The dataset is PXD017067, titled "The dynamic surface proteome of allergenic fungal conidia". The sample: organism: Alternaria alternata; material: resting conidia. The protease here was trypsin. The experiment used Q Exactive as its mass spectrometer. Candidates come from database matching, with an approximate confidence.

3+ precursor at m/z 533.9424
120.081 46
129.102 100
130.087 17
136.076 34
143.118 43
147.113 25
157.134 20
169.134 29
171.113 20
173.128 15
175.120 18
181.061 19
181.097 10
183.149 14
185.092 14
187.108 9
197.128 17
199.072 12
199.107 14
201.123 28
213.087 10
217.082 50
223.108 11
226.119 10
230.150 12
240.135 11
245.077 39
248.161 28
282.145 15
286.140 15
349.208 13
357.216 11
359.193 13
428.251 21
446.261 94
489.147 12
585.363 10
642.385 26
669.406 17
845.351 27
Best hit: DEEDLKDIPVPTTK - 99%
Molecular formula: C69H114N16O27
Theoretical neutral mass: 1598.8039 Da
Precursor mass error: +0.9 ppm
Explained intensity: 50%
Bonds covered: 8 of 13
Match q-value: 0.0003
Observed mass: 1598.805 Da
Stretches of unproven order: D1-E2, E3-D4, L5-D7, P9-V10
Assigned peaks:
- y1 +K, 147.113
- y2 +T, 248.161
- y3 +T, 349.208
- y4 +P, 446.261
- y6 +PV, 642.385
- b2 +DE, 245.077
- b4 +ED, 489.147
- b7 +LKD, 845.351
- y1-H2O, 129.102
- y1-NH3, 130.087
- y2-H2O, 230.150
- y4-H2O, 428.251
- a2, 217.082
- int. DLK, 357.216